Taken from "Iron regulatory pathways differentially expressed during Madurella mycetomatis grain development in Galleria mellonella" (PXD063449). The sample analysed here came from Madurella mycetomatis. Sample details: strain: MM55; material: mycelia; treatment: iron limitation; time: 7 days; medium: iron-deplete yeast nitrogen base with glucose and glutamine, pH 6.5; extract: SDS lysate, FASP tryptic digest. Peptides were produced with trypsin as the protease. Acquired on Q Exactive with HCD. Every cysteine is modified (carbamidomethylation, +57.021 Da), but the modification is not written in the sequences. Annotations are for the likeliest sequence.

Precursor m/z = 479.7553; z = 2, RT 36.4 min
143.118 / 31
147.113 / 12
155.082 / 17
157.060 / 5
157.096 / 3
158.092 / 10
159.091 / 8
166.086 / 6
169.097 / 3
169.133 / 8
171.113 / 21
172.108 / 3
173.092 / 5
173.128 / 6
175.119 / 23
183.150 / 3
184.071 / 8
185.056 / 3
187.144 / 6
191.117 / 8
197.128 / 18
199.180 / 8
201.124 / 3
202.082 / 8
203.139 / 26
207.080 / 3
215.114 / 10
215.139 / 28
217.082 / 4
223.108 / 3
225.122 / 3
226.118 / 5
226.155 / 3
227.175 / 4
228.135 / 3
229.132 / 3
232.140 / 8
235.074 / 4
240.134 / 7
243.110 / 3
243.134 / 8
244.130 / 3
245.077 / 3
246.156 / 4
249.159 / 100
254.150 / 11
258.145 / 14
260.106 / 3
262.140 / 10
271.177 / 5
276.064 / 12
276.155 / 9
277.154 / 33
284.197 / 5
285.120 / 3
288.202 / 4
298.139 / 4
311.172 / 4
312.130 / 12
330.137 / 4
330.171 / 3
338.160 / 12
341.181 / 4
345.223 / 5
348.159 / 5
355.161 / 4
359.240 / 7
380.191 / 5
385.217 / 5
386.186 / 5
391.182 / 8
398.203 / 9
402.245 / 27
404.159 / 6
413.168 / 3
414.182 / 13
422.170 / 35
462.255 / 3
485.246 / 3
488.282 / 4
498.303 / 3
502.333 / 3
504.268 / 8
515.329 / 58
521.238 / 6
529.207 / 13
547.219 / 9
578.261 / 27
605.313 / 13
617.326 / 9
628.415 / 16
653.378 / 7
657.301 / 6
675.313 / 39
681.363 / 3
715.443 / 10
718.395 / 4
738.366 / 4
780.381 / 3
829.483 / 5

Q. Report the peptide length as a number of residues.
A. Residues: 9.

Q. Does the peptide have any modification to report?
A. Negative.

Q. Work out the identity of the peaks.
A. a2+ 143.118 | y1+ 147.113 | b2+ 171.113 | y2-H2O+ 244.130 | PGV internal 254.150 | y2+ 262.140 | b3+ 284.197 | y6++ 338.160 | y7-NH3++ 386.186 | y3-H2O+ 404.159 | PGVC internal 414.182 | y3+ 422.170 | y4+ 521.238 | PGVCD internal 529.207 | y5+ 578.261 | y6-H2O+ 657.301 | y6+ 675.313

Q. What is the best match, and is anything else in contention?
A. GLLPGVCDK 99%